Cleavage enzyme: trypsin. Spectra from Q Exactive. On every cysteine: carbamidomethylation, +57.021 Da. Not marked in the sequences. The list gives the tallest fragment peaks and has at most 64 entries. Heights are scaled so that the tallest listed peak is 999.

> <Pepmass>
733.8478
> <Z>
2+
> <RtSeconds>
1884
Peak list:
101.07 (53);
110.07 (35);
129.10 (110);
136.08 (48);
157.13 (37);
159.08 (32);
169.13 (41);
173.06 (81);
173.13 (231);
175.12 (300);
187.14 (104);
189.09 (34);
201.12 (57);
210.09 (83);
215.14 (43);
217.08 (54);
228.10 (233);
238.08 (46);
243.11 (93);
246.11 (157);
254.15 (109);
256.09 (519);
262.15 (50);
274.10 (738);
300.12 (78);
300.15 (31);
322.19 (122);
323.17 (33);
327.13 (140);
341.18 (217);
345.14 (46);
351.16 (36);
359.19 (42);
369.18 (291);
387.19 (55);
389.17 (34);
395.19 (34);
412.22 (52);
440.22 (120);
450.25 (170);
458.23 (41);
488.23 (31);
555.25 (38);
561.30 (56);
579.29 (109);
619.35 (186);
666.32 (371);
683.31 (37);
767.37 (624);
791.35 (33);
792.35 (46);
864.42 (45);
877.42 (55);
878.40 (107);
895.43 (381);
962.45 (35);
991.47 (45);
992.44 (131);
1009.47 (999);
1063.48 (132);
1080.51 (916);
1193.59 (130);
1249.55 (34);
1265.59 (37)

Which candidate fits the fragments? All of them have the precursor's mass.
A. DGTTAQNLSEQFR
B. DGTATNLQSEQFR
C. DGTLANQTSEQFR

DGTLANQTSEQFR, choice C.

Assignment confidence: 0.99
Peak identities: y8 1009.47, y9 1080.51, b3 274.10, y6 767.37, b3-H2O 256.09, y7 895.43, y5 666.32, y1 175.12, b4-H2O 369.18, y3 450.25, a3 246.11, internal SEQ-H2O 327.13, y9-NH3 1063.48, y8-NH3 992.44, y10 1193.59, y2 322.19, b5-H2O 440.22, y4 579.29, y7-NH3 878.40, internal TL-CO 187.14, internal NQ 243.11, b2 173.06, b4 387.19, y7-H2O 877.42, internal SE 217.08, Imm-Q 101.07, internal SEQ 345.14, y8-H2O 991.47, internal TL 215.14, a4 359.19, b5 458.23, b6-NH3 555.25, b7-NH3 683.31, internal TS 189.09, internal GT 159.08